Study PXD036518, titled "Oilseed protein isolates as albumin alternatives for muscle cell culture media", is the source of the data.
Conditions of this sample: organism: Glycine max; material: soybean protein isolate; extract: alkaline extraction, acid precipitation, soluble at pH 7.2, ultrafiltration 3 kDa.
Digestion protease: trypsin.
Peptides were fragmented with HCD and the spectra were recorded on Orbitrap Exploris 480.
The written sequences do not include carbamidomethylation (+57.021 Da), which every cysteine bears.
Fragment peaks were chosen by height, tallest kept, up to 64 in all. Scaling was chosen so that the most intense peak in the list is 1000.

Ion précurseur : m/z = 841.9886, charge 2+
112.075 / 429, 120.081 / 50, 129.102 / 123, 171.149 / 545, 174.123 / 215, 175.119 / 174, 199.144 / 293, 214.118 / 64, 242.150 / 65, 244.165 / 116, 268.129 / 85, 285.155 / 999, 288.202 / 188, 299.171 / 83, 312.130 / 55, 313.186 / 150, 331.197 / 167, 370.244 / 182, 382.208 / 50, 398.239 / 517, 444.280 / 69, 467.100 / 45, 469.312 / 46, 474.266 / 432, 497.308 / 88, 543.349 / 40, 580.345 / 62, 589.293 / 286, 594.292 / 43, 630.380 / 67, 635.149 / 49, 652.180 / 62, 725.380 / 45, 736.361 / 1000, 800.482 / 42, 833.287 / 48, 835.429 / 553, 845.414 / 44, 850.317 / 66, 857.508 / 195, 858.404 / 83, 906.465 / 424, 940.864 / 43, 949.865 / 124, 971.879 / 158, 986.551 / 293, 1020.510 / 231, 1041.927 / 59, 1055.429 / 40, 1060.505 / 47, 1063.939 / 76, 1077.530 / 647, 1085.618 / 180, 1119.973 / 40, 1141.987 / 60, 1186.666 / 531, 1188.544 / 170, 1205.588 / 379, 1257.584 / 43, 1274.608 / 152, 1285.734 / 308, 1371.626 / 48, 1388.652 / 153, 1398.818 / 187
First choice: K(fo)QIVTVEGGLSVISPK, probability 90%
Mods: formylation on K1 | Elemental formula: C75H131N19O24 | Matched intensity: 36% | Backbone bonds with an ion: 12 of 15 | Order not fixed by the main ion series: K1-Q2, G9-L10, P15-K16
Ion assignments: 285.155 b2, 1186.666 y12, 398.239 b3, 1285.734 y13, 986.551 y10, 857.508 y9, 1398.818 y14, 370.244 a3, 1085.618 y11, 331.197 y3, 313.186 y3-H2O, 129.102 a1, 244.165 y2, 497.308 b4, 268.129 b2-NH3, 444.280 y4, 630.380 y6, 580.345 b5-H2O, 469.312 a4, 800.482 y8, 543.349 y5